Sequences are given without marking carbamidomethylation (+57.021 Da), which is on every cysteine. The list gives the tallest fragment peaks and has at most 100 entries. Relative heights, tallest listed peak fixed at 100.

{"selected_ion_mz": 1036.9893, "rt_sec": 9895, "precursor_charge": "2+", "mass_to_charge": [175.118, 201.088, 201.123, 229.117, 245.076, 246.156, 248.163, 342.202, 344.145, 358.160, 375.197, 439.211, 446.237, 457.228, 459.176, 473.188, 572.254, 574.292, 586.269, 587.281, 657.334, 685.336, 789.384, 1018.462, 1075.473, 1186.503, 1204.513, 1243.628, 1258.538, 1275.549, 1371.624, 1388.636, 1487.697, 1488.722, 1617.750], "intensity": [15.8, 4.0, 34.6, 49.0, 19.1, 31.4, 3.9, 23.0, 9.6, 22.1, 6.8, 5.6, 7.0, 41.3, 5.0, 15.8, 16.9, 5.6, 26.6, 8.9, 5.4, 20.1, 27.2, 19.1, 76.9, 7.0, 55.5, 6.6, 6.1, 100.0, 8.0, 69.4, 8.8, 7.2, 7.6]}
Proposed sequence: DILDEVLAEGNDSQQAEAR
Match confidence: 99%
Elemental formula: C84H137N25O36; Monoisotopic mass: 2071.9658 Da; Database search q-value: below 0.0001; From protein: Motility hub protein FimV (fimV, Q9HZA6); Precursor neutral mass: 2071.964 Da; Order not shown by the fragments: D1-I2, N11-D12
Interpreted peaks: y12 at 1275.549 | y10 at 1075.473 | y13 at 1388.636 | y11 at 1204.513 | b2 at 229.117 | b4 at 457.228 | a2 at 201.123 | y2 at 246.156 | y7 at 789.384 | b5 at 586.269 | b3 at 342.202 | int LDE at 358.160 | b6 at 685.336 | int DE at 245.076 | y9 at 1018.462 | y1 at 175.118 | int DEV at 344.145 | y14 at 1487.697 | b13 at 1371.624 | y11-H2O at 1186.503 | y4 at 446.237 | y3 at 375.197 | y5 at 574.292 | int AE at 201.088

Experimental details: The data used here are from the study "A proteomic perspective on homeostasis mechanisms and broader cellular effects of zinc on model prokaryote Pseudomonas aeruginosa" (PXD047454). Sample source (organism): Pseudomonas aeruginosa PAO1. Sample details: material: cells; medium: M9 minimal medium; time: 16 h (mid-log phase). Proteins were cut into peptides with trypsin. What were the spectra measured on? Q Exactive.